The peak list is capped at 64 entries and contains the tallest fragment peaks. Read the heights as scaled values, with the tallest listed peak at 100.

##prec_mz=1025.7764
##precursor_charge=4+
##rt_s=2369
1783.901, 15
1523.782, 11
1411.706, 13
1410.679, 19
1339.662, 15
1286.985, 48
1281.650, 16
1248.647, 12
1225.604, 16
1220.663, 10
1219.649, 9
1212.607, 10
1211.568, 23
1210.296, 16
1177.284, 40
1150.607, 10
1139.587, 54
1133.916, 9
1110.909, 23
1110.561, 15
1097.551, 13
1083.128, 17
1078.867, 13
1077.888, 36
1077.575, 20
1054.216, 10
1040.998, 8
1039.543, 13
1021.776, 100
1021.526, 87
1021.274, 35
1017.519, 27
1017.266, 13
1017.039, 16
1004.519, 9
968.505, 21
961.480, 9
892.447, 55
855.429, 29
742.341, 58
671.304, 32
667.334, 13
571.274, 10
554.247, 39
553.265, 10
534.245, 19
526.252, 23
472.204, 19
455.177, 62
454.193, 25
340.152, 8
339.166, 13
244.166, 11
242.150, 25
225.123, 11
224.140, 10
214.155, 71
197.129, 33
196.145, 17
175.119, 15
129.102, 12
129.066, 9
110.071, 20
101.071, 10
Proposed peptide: QIDDVLSVASVRPAVLQVEC[Carbamidomethyl]HPYLAQNELIAHC[Carbamidomethyl]QAR
Estimated probability: 0.98
Calculated mass: 4099.0732 Da
Error: +0.8 ppm
Bonds covered: 18 of 35
Stretches of unproven order: Q1-I2, V8-E19, C20-H21, P22-Y23, Q26-N27, C33-A35
Ions assigned: 175.12 is y1, 534.25 is y4, 671.30 is y5, 742.34 is y6, 855.43 is y7, 968.51 is y8, 1097.55 is y9, 1339.66 is y11, 1410.68 is y12, 1523.78 is y13, 1783.90 is y15, 892.45 is y15++, 1041.00 is y17++, 1110.56 is y29+++, 1139.59 is y30+++, 1177.28 is y31+++, 1210.30 is y32+++, 1248.65 is y33+++, 1286.99 is y34+++, 242.15 is b2, 472.20 is b4, 571.27 is b5, 224.14 is b2-H2O, 225.12 is b2-NH3, 339.17 is b3-H2O, 340.15 is b3-NH3, 454.19 is b4-H2O, 455.18 is b4-NH3, 553.27 is b5-H2O, 554.25 is b5-NH3, 667.33 is b6-NH3, 1150.61 is b21-NH3++, 101.07 is a1, 214.16 is a2, 1021.27 is prec-H2O++++, 1021.53 is prec-NH3++++, 110.07 is immonium H, 1021.78 is prec-NH3++++ isotope

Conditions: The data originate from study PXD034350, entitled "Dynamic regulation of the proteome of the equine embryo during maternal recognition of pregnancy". Sample from Equus caballus. Recorded for this sample: material: embryo (conceptus). Proteolysis: trypsin. The measurements used Q Exactive HF as the mass spectrometer and HCD for fragmentation.